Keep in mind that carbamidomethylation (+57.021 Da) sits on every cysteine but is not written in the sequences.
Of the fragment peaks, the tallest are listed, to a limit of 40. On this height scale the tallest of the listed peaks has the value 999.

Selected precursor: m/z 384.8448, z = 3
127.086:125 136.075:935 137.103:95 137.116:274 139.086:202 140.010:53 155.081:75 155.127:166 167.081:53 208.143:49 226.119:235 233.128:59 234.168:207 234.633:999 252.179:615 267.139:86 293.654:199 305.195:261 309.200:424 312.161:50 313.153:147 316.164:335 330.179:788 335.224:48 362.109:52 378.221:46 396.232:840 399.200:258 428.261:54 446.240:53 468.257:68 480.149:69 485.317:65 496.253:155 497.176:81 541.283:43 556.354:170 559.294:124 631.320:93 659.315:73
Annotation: immonium Y = 136.075, y4 = 396.232, b2 = 330.179, y2 = 252.179, y3 = 309.200, y1-H2O = 137.116, b3-H3PO4 = 399.200, y2-H2O = 234.168, y1 = 155.127, b4-H3PO4 = 496.253, b2-NH3 = 313.153, int(GP-CO) = 127.086, y5 = 559.294, b3 = 497.176, int(GP) = 155.081, b5-H3PO4 = 659.315, b3-NH3 = 480.149, y8-H3PO4²⁺ = 446.240, y4-H2O = 378.221, y5-H2O = 541.283
Rank 1: YR[+10.0083]S[+79.9663]PYSGPK[+8.0142] (confident, 99%)
Modified residues: a heavy SILAC label on R2, phosphorylation on S3 and a heavy SILAC label on K9; Molecular formula: C36[13C]12H72N7[15N]6O17P; Calculated mass: 1151.5131 Da; Precursor error: -0.5 ppm; Matched intensity: 63%; Protein match: RNA-binding protein 39 (RBM39, Q14498); Measured neutral mass: 1151.513 Da; Stretches of unproven order: Y1-R2

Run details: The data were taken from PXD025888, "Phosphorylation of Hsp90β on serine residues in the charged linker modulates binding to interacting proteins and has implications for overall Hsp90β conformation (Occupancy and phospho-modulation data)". Material from Homo sapiens was analysed. Acquired on Orbitrap Fusion.